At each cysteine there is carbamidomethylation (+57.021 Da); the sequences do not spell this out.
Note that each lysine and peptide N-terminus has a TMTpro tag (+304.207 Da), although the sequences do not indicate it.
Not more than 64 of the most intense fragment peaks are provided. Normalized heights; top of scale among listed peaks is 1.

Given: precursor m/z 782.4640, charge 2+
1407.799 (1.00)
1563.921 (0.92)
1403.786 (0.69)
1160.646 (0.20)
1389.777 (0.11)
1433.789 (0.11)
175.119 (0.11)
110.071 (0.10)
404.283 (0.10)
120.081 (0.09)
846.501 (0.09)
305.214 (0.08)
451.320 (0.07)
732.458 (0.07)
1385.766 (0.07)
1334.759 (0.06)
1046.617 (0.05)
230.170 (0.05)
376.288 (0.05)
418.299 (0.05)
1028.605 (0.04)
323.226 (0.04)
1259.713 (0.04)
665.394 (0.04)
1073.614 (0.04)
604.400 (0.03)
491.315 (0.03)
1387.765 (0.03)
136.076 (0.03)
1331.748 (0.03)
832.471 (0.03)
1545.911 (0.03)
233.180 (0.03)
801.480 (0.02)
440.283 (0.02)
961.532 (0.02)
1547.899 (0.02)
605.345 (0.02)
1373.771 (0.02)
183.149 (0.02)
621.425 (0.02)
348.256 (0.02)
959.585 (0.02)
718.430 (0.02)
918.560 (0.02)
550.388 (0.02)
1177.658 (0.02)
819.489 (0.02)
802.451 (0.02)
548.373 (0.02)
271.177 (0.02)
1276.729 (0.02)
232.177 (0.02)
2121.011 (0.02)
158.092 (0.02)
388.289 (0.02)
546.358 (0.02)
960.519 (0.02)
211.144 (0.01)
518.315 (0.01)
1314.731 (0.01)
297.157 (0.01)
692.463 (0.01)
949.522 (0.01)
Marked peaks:
m/z 175.119: y1 +R
m/z 518.315: y4 +MVL
m/z 605.345: y5 +S
m/z 718.430: y6 +L
m/z 832.471: y7 +N
m/z 1073.614: y9 +LQ
m/z 1160.646: y10 +S
m/z 404.283: b1 +V
m/z 491.315: b2 +S
m/z 604.400: b3 +L
m/z 732.458: b4 +Q
m/z 846.501: b5 +N
m/z 959.585: b6 +L
m/z 1046.617: b7 +S
m/z 1177.658: b8 +M
m/z 1276.729: b9 +V
m/z 158.092: y1-17
m/z 271.177: y2-17
m/z 1028.605: b7-18
m/z 376.288: a1
m/z 1563.921: precursor
m/z 305.214: intact tag
Top candidate: VSLQNLSMVLR (confidence 0.99)
Mods: only the fixed ones
Formula: C62[13C]7H123N17[15N]2O19S
Precursor error: -0.3 ppm
Share of listed intensity explained: 39%
Cleavages seen: 10 of 10
Organism: Rattus norvegicus
Observed mass: 1562.913 Da
Order taken from the database: none
Apparently also in the isolation window: LQVSSVLSQPLAQAAVK, charge 3, m/z 783.15; its peaks: y1 451.320, b2 546.358, y2 550.388, y3 621.425, y4 692.463, b5 819.489, b6 918.560

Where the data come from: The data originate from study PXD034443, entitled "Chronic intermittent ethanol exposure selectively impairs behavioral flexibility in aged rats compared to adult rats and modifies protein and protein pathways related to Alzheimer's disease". The sample was obtained from Rattus norvegicus. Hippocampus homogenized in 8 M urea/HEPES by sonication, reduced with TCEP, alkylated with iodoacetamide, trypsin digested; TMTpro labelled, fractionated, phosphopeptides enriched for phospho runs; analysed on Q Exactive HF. Sample conditions: material: hippocampus; time: aged (70 weeks old at start); tmt mix: ethanol gavage and water gavage rats; fraction: 20. The proteins had been digested by trypsin. Spectra from Q Exactive HF.